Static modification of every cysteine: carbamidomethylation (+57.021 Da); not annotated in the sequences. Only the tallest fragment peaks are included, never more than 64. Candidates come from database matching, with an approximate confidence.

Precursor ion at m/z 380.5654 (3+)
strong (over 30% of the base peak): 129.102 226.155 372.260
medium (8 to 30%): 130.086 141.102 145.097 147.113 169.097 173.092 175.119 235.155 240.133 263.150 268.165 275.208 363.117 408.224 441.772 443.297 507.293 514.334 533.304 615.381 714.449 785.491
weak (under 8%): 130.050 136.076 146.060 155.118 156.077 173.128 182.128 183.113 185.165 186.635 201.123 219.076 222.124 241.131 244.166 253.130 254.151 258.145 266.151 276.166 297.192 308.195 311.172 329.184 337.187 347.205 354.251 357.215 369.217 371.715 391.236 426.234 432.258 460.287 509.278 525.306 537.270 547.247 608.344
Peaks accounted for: 147.113 = y1 | 275.208 = y2 | 372.260 = y3 | 186.635 = y3 2+ | 443.297 = y4 | 514.334 = y5 | 615.381 = y6 | 308.195 = y6 2+ | 714.449 = y7 | 785.491 = y8 | 441.772 = y9 2+ | 258.145 = b2 | 426.234 = b4 | 525.306 = b5 | 129.102 = y1-H2O | 130.086 = y1-NH3 | 354.251 = y3-H2O | 240.133 = b2-H2O | 337.187 = b3-H2O | 169.097 = b3-H2O 2+ | 408.224 = b4-H2O | 507.293 = b5-H2O | 254.151 = b5-H2O 2+ | 608.344 = b6-H2O | 145.097 = internal-TA-CO | 173.092 = internal-TA | 173.128 = internal-VT-CO | 183.113 = internal-VT-H2O | 201.123 = internal-VT | 226.155 = internal-KP | 268.165 = internal-PAV | 297.192 = internal-KPA
Best candidate: EKPAVTAAPKK (very strong, 99%)
Modified residues: none | Share of listed intensity explained: 69% | Bond coverage: 9 of 10 | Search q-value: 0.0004 | From protein: Alpha-crystallin B chain (CRYAB, P02511) | Protein positions: 165-175 | Taxon: Homo sapiens | Residues whose order the peaks leave open: E1-K2

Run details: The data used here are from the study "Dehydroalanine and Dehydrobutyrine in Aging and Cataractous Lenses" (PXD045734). The sample was taken from Homo sapiens. Protein digestion was performed with trypsin. The mass spectrometer used was Q Exactive, with HCD as the fragmentation method.